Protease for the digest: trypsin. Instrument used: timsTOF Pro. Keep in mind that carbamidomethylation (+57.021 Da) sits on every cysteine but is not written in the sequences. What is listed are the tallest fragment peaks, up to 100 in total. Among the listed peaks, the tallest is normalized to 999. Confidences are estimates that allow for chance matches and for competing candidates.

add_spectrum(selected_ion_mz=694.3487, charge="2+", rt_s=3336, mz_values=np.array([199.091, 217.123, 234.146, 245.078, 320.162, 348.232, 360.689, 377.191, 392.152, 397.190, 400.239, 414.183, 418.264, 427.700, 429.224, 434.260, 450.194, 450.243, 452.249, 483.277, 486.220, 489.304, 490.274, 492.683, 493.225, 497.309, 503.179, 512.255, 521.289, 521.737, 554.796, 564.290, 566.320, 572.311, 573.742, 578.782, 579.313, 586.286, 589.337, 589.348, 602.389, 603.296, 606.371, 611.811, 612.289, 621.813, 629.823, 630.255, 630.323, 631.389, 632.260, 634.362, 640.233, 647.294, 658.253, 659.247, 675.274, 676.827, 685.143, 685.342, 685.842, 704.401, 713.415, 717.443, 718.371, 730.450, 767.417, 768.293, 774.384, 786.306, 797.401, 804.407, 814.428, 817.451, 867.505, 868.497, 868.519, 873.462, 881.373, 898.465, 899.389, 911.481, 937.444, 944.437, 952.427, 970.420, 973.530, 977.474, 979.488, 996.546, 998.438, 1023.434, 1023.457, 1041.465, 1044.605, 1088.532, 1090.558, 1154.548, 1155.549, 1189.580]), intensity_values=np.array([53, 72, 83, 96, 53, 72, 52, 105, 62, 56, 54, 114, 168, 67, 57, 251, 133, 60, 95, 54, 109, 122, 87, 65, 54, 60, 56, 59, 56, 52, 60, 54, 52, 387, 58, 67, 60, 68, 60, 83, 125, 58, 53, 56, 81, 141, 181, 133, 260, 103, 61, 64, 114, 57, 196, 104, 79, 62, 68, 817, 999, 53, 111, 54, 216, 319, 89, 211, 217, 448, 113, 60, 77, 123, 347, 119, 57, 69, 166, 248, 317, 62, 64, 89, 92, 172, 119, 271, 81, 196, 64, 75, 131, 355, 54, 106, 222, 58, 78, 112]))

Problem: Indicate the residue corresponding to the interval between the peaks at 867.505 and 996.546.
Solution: Peak-to-peak difference 129.041; matches glutamate (E), residue mass 129.043.

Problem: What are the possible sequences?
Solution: EDFEHQIAALSK
Conf.: secure, 99%

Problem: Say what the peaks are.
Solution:
234.146: y2
245.078: b2
392.152: b3
418.264: y4
434.260: y8(2+)
450.194: b7(2+)
450.243: int. HQIA
489.304: y5
503.179: b4-18
572.311: y10(2+)
602.389: y6
612.289: b11-18(2+)
629.823: y11(2+)
630.255: a5
630.323: y11(2+) isotope
640.233: b5-18
658.253: b5
685.342: parent-18(2+)
685.842: parent-17(2+)
713.415: y7-17
730.450: y7
768.293: b6-18
786.306: b6
867.505: y8
881.373: b7-18
899.389: b7
952.427: b8-18
970.420: b8
996.546: y9
1023.457: b9-18
1041.465: b9
1154.548: b10
1155.549: b10 isotope